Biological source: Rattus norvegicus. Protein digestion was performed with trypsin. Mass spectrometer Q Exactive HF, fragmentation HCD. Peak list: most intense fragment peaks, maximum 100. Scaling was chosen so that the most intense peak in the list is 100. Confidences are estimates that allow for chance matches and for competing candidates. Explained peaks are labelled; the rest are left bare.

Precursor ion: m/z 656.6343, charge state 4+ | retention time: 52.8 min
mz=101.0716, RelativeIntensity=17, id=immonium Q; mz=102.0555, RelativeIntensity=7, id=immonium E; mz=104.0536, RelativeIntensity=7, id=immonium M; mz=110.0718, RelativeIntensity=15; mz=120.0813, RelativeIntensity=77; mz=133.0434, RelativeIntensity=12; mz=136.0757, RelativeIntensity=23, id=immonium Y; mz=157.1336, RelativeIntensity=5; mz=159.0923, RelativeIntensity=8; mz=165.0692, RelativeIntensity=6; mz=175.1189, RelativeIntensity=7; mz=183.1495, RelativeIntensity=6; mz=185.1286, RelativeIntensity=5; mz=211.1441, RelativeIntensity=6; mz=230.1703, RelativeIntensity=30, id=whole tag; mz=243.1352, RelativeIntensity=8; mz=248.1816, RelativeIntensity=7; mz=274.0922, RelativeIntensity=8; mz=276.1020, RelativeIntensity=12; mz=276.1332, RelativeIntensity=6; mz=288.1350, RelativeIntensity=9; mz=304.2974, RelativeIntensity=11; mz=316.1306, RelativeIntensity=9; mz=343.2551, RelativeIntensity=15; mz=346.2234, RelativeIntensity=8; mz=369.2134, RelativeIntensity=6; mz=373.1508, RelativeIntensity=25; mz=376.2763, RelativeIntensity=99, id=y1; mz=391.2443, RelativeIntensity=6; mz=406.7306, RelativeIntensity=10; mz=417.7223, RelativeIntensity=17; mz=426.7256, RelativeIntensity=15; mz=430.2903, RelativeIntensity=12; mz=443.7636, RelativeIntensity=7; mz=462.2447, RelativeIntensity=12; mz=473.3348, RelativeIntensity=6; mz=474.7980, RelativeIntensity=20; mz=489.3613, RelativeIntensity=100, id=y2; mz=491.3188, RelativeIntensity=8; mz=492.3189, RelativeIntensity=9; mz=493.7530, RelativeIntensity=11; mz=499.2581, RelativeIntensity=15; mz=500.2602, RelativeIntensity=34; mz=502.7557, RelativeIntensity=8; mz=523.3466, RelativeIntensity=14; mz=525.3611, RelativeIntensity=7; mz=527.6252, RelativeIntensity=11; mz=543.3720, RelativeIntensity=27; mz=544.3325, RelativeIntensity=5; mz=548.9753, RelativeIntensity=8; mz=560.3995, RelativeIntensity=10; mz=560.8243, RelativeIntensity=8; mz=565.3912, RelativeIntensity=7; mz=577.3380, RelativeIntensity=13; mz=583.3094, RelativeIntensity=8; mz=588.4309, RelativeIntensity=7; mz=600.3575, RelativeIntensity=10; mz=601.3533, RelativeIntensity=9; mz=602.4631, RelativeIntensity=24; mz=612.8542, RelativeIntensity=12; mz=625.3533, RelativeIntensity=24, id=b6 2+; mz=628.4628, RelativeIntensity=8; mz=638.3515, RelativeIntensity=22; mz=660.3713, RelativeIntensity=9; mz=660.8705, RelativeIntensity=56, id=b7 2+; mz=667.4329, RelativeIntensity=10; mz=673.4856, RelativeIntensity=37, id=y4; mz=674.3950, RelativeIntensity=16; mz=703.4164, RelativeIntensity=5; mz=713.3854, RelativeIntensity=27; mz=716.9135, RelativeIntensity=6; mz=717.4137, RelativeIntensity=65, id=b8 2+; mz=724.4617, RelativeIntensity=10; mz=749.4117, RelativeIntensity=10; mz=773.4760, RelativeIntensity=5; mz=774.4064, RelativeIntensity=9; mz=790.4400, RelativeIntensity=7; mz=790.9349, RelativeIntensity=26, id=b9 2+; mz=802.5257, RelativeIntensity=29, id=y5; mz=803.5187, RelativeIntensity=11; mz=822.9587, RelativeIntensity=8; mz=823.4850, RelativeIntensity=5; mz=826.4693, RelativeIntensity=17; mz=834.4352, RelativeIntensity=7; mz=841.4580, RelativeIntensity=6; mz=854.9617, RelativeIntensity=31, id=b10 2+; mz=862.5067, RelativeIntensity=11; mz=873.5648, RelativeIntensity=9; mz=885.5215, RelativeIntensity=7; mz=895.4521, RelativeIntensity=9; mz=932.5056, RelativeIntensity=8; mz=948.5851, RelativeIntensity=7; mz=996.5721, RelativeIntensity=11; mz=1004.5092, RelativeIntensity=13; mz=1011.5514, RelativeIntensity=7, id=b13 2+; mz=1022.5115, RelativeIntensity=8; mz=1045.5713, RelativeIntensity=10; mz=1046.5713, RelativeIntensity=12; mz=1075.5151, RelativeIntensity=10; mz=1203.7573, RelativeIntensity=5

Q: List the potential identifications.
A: {"(tmt)-K(tmt)NQYQEALM(ox)QLEAILK(tmt)": 0.99}

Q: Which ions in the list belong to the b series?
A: b6, b7, b8, b9, b10 and b13.

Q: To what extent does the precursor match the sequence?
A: Error in ppm: +2.2 (calculated m/z 656.6329).

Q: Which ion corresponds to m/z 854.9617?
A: Ion b10 2+ is the peak at m/z 854.9617: the first 10 residues (KNQYQEALMQ), charge 2+.